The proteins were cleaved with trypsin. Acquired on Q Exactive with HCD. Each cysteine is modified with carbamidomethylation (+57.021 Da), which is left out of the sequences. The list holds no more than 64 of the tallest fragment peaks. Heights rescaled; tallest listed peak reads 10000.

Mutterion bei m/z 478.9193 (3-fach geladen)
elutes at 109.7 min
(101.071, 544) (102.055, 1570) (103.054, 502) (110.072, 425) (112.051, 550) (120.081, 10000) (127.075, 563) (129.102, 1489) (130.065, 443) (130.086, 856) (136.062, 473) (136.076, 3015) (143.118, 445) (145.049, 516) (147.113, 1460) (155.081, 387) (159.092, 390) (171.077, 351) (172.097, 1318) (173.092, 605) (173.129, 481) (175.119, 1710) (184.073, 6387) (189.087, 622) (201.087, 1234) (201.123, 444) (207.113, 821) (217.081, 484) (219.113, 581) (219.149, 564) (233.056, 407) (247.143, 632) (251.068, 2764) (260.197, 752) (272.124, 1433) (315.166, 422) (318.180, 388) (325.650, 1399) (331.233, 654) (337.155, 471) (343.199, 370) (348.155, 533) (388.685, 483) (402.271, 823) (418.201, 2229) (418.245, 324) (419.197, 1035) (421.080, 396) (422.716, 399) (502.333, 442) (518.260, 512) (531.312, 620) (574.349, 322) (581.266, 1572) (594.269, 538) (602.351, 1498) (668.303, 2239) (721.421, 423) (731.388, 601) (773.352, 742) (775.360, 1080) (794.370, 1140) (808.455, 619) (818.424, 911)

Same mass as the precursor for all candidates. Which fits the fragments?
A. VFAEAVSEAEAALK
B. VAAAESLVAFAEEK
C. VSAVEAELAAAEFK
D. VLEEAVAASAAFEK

Which one? A, VFAEAVSEAEAALK. Matched b and y ions stand at 11 for A, 1 for B, 1 for C and 1 for D.

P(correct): 99%
Assignments: 120.081 [imm. F]; 102.055 [imm. E]; 602.351 [y6]; 129.102 [y1-H2O]; 147.113 [y1]; 272.124 [internal AEA]; 818.424 [y8]; 130.086 [y1-NH3]; 402.271 [y4]; 260.197 [y2]; 331.233 [y3]; 247.143 [b2]; 531.312 [y5]; 731.388 [y7]; 219.149 [a2]; 348.155 [internal FAE]; 518.260 [b5]; 318.180 [b3]